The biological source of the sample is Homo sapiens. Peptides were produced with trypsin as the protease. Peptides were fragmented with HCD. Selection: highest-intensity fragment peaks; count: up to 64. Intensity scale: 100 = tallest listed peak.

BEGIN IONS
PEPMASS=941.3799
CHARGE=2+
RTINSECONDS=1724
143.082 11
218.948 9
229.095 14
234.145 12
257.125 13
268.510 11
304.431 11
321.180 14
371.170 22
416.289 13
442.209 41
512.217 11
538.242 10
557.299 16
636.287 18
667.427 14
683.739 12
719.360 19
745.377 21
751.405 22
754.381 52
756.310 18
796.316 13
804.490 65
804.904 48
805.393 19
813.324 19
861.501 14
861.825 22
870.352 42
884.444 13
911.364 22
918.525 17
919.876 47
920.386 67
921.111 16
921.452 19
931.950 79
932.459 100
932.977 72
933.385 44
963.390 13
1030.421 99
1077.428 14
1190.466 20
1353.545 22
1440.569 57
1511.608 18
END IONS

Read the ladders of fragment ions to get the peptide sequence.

With m/z 941.3799 and charge 2+, the precursor has a neutral mass of 1880.745 Da.

We read the y series from the C-terminus, starting from water plus a proton (19.018):
y2 234.145: +215.127 = perhaps K + S (order unknown)
y3 321.180: +87.035 = S
y? 636.287: +315.107 = perhaps E + W (order unknown)
y? 796.316: +160.029 = C(+57.02)
y? 933.385: +137.069 = H
y? 1030.421: +97.036 = P
y? 1190.466: +160.045 = C(+57.02)
y? 1353.545: +163.079 = Y
y? 1440.569: +87.024 = S
y? 1511.608: +71.039 = A
MH+ - last y ion: 370.14 = an unassigned stretch

b ladder from the N-terminus, baseline proton = 1.007:
b? 143.082: +142.075 = possibly A + A
b? 257.125: +114.043 = N
b? 371.170: +114.045 = N
b? 442.209: +71.039 = A

These steps get as far as [142.075]NNASYC(cam)PHC(cam)[315.107]S[215.127], leaving the gaps open.

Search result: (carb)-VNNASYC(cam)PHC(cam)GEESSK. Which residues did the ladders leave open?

142.075 Da is (carb)-V, whose residues add up to 142.074.
315.107 Da is GEE, whose residues add up to 315.107.
215.127 Da is SK, whose residues add up to 215.127.
Peptide mass: 1880.742 Da (calculated).

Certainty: 99%
Fragment annotation: 143.082 = b1 | 234.145 = y2 | 257.125 = b2 | 321.180 = y3 | 371.170 = b3 | 442.209 = b4 | 512.217 = b5-NH3 | 636.287 = y6 | 756.310 = y13^2 | 796.316 = y7 | 813.324 = y14^2 | 861.825 = y15-NH3^2 | 870.352 = y15^2 | 933.385 = y8 | 1030.421 = y9 | 1190.466 = y10 | 1353.545 = y11 | 1440.569 = y12 | 1511.608 = y13